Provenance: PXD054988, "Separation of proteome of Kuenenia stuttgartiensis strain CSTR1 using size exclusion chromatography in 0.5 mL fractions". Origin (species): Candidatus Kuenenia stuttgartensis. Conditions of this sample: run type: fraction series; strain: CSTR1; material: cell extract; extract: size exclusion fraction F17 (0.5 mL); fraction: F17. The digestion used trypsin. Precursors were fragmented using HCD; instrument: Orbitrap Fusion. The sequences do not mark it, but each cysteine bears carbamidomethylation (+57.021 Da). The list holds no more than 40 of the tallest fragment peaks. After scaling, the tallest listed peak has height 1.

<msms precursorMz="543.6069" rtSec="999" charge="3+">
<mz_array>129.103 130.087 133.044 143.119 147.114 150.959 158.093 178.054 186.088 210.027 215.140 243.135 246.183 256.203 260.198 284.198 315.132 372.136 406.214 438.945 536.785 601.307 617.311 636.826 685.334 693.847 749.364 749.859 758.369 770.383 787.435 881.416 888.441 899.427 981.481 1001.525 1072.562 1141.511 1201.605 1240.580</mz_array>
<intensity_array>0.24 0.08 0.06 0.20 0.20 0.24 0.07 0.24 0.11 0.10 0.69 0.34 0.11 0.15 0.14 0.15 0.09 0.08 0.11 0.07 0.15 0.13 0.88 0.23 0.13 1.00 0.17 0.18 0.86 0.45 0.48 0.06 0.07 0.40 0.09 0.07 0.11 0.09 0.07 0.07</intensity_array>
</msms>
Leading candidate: IENAEALRDPNCVK (99%)
PTMs: only the fixed ones
Elemental formula: C67H113N21O24S
Calculated mass: 1627.7988 Da
Precursor mass error: +0.0 ppm
Cleavages seen: 11 of 13
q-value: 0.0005
Neutral mass: 1627.799 Da
Stretches of unproven order: R8-D9, P10-N11
Annotation:
y1-H2O+	129.103
y1-NH3+	130.087
C(cam) immonium	133.044
y1+	147.114
int NA-CO	158.093
int NA	186.088
a2+	215.140
b2+	243.135
y2+	246.183
int ENA	315.132
int PNC	372.136
y3+	406.214
y9++	536.785
y10++	601.307
y5+	617.311
y11++	636.826
y12-NH3++	685.334
y12++	693.847
y13-H2O++	749.364
y13-NH3++	749.859
y13++	758.369
y7+	888.441
y8+	1001.525
y9+	1072.562
y10+	1201.605